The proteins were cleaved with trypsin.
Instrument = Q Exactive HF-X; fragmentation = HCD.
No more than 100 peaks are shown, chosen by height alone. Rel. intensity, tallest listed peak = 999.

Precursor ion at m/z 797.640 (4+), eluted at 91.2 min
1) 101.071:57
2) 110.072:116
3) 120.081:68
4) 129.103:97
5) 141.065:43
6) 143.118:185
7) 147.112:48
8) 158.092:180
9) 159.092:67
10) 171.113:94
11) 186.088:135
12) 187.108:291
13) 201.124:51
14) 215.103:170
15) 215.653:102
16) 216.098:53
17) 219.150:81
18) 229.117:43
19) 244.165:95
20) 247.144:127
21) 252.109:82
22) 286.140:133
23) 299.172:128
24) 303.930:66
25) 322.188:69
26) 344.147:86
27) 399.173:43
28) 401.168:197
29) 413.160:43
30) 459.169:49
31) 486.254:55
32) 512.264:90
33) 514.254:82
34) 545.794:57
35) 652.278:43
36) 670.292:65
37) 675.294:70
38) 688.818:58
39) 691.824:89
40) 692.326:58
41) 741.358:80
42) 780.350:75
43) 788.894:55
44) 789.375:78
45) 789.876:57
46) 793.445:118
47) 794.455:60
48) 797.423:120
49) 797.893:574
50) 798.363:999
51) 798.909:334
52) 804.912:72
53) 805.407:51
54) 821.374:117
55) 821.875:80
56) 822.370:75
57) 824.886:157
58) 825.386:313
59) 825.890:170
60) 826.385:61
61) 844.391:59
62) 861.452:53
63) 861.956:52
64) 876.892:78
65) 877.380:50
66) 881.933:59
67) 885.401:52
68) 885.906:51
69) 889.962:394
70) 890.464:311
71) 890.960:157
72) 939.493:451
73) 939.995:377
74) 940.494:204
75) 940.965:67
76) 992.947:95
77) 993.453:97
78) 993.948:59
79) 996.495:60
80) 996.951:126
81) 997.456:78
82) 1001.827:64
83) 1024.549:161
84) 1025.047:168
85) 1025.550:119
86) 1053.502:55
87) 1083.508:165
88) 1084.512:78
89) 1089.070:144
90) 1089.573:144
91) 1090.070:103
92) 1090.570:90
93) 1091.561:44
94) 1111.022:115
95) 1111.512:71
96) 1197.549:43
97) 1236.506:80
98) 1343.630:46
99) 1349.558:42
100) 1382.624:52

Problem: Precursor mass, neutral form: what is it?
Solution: 3186.531 Da, where the mass equals 4 times (m/z − 1.00728).

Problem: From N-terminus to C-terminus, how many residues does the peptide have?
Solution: Number of residues: 26.

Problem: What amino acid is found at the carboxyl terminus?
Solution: K, that is, lysine.

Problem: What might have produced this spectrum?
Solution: NALWLHLNQLSQQC(cam)VANDEMYEQVRK (almost certain)

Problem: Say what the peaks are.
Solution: imm. Q = 101.07; imm. H = 110.07; y1-H2O = 129.10; y1 = 147.11; a2 = 158.09; imm. W = 159.09; b2 = 186.09; b3 = 299.17; b9++ = 545.79; y11++ = 691.82; y11++ isotope = 692.33; y12++ = 741.36; y13++ = 821.37; y13++ isotope = 821.88; y13++ 2nd isotope = 822.37; y14-NH3++ = 876.89; y14++ = 885.40; y14++ isotope = 885.91; y16++ = 992.95; y16++ isotope = 993.45; y16++ 2nd isotope = 993.95; b18++ = 1053.50; y9 = 1197.55; y22-NH3++ = 1343.63; y11 = 1382.62

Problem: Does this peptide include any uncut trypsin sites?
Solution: The missed-cleavage count is 1, with no cut after R25.